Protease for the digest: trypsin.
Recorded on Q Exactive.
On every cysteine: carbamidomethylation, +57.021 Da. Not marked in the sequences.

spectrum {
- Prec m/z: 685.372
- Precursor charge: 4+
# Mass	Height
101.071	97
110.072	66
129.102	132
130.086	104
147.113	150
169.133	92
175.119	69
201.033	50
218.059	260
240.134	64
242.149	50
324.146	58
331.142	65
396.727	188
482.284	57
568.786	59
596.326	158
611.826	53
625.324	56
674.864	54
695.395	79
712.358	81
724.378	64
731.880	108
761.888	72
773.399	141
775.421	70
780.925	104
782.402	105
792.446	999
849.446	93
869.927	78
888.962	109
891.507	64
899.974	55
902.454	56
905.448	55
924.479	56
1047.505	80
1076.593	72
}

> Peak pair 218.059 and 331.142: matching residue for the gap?
Measured gap 113.083 versus residue mass 113.084: a match to leucine or isoleucine (L/I).

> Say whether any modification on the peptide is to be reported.
No modification to report.

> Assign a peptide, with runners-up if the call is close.
GCIQISSRPHIVNTVNAVPVNHVAR
Estimated probability: 99%
Other candidates: none

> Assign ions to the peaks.
101.071  imm. Q
110.072  imm. H
175.119  y1+
218.059  b2+
242.149  int IQ
331.142  b3+
396.727  y7++
482.284  y4+
568.786  b10++
596.326  y5+
625.324  b11++
674.864  b12++
695.395  y6+
731.880  b13++
773.399  b14-H2O++
775.421  y7-NH3+
782.402  b14++
792.446  y7+
888.962  b16++
891.507  y8+
902.454  b8+
924.479  b17++
1076.593  y10+